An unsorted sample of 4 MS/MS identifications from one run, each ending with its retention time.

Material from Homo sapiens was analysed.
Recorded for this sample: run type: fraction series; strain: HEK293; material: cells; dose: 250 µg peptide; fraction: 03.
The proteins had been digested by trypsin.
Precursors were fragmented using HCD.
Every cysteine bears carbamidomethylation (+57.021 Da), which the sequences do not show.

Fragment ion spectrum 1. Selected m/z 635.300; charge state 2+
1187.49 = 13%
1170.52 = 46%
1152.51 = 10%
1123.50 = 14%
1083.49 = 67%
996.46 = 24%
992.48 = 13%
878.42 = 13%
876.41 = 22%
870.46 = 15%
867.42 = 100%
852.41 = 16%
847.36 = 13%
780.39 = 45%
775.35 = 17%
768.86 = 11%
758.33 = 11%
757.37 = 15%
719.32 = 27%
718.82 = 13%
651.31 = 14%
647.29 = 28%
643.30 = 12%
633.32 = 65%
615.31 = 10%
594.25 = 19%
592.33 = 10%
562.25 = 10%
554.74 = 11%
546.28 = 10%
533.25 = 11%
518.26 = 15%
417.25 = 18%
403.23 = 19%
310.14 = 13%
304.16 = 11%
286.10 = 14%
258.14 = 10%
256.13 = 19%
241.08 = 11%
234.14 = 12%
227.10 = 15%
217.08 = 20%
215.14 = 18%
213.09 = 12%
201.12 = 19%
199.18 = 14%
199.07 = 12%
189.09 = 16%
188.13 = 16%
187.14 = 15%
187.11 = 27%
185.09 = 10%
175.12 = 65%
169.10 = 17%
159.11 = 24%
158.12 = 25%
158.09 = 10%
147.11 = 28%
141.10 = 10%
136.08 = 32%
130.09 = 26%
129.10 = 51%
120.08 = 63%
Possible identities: {"VSSQ[+0.9840]SFSEIER": "firm"}
Peak annotations: 175.12 [y1 +R]; 304.16 [y2 +E]; 417.25 [y3 +I]; 546.28 [y4 +E]; 633.32 [y5 +S]; 780.39 [y6 +F]; 867.42 [y7 +S]; 996.46 [y8 +Q[+0.9840]]; 1083.49 [y9 +S]; 1170.52 [y10 +S]; 187.11 [b2 +VS]; 158.09 [y1-17]; 615.31 [y5-18]; 533.25 [y9-18^2]; 1152.51 [y10-18]; 169.10 [b2-18]; 256.13 [b3-18]; 159.11 [a2]; 189.09 [SQ[+0.9840]-28 internal]; 199.07 [SQ[+0.9840]-18 internal]; 217.08 [SQ[+0.9840] internal]; 120.08 [F immonium]
RT (min): 72.5

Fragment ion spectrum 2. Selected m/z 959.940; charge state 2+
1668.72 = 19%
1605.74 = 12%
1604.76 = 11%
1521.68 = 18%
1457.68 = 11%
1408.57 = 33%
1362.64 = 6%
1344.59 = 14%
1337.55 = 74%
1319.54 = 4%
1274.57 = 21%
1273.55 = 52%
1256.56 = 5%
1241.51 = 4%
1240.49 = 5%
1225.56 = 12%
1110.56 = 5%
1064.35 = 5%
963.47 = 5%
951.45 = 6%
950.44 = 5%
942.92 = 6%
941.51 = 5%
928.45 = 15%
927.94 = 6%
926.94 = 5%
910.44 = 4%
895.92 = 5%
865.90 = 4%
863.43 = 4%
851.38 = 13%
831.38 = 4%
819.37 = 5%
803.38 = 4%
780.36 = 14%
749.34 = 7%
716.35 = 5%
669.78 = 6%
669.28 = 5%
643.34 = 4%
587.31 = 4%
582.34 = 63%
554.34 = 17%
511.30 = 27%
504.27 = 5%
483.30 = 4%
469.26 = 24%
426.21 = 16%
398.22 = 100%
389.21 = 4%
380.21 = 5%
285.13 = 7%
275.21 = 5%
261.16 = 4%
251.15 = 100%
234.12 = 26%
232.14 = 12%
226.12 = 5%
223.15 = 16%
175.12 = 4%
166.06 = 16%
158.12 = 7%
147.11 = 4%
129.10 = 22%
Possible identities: {"LHFLAPSEEDEM[+15.9949]NDKK": "firm"}
Peak annotations: 147.11 [y1 +K]; 275.21 [y2 +K]; 504.27 [y4 +ND]; 780.36 [y6 +EM[+15.9949]]; 1240.49 [y10]; 1337.55 [y11 +P]; 669.28 [y11^2]; 1408.57 [y12 +A]; 1521.68 [y13 +L]; 1668.72 [y14 +F]; 251.15 [b2 +LH]; 398.22 [b3 +F]; 511.30 [b4 +L]; 582.34 [b5 +A]; 129.10 [y1-18]; 587.31 [y5-64]; 1273.55 [y11-64]; 1319.54 [y11-18]; 1344.59 [y12-64]; 1457.68 [y13-64]; 380.21 [b3-18]; 223.15 [a2]; 483.30 [a4]; 554.34 [a5]; 951.45 [precursor-17^2]; 261.16 [FL internal]; 285.13 [HF internal]; 469.26 [HFLA internal]; 669.78 [y11^2 isotope]
RT (min): 64.5

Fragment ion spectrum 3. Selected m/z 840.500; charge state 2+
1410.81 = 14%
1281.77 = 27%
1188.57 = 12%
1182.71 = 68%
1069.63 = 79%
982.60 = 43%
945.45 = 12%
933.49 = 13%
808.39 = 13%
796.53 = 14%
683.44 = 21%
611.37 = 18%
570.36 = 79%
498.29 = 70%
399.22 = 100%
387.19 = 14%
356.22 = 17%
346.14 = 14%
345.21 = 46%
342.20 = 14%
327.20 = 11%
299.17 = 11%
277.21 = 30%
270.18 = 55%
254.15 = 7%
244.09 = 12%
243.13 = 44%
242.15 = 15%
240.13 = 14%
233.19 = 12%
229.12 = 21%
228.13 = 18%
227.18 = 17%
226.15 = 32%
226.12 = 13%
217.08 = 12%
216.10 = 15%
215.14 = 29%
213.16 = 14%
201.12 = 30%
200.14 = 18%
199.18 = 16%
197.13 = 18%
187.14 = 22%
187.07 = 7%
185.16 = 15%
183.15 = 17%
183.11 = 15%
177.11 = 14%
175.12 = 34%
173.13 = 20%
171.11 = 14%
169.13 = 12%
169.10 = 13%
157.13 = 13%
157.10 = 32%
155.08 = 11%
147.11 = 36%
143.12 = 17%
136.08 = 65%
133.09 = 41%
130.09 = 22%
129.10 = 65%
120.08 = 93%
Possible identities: {"[+43.0058]-LLEVLSGEILPKPTK": "firm"}
Peak annotations: 147.11 [y1 +K]; 345.21 [y3 +PT]; 570.36 [y5 +PK]; 683.44 [y6 +L]; 796.53 [y7 +I]; 982.60 [y9 +GE]; 1069.63 [y10 +S]; 1182.71 [y11 +L]; 1281.77 [y12 +V]; 1410.81 [y13 +E]; 157.10 [b1 +[+43.0058]-L]; 270.18 [b2 +L]; 399.22 [b3 +E]; 498.29 [b4 +V]; 611.37 [b5 +L]; 130.09 [y1-17]; 327.20 [y3-18]; 129.10 [a1]; 173.13 [LS-28 internal]; 183.11 [LS-18 internal]; 185.16 [VL-28 internal]; 187.07 [GE internal]; 199.18 [IL-28 internal]; 201.12 [LS internal]; 213.16 [VL internal]; 215.14 [LE-28 internal]; 226.15 [PK internal]; 227.18 [IL internal]; 229.12 [EV internal]; 243.13 [LE internal]; 342.20 [LEV internal]; 356.22 [EIL internal]; 387.19 [LSGE internal]
RT (min): 206.3

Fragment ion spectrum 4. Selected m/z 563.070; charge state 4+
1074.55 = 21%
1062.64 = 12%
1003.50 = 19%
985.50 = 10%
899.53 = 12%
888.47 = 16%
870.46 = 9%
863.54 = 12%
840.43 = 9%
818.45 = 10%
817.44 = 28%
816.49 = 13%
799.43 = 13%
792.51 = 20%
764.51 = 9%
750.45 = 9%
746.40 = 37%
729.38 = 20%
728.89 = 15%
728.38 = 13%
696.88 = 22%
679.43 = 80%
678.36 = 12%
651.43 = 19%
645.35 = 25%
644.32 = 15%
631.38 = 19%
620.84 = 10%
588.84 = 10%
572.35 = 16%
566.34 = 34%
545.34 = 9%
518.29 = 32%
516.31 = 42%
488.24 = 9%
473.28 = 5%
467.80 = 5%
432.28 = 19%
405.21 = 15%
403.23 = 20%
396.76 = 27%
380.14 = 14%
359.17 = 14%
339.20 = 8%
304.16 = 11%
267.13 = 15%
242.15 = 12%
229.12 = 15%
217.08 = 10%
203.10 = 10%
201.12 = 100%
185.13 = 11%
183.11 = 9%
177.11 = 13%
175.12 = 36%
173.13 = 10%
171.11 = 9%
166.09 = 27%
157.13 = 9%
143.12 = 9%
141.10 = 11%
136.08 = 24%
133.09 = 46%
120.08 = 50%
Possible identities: {"LRAPGALLAAAGLADAATEIVER": "firm"}
Peak annotations: 175.12 [y1 +R]; 304.16 [y2 +E]; 403.23 [y3 +V]; 516.31 [y4 +I]; 645.35 [y5 +E]; 746.40 [y6 +T]; 817.44 [y7 +A]; 888.47 [y8 +A]; 1003.50 [y9 +D]; 1074.55 [y10 +A]; 729.38 [y15^2]; 566.34 [b6]; 679.43 [b7 +L]; 792.51 [b8 +L]; 396.76 [b8^2]; 863.54 [b9 +A]; 432.28 [b9^2]; 467.80 [b10^2 +A]; 1062.64 [b12 +AG]; 799.43 [y7-18]; 870.46 [y8-18]; 985.50 [y9-18]; 651.43 [a7]; 764.51 [a8]; 143.12 [GL-28 internal]; 157.13 [AL-28 internal]; 171.11 [GL internal]; 185.13 [AL internal]; 201.12 [VE-28 internal]; 229.12 [VE internal]; 242.15 [GAL internal]; 339.20 [PGAL internal]
RT (min): 196.4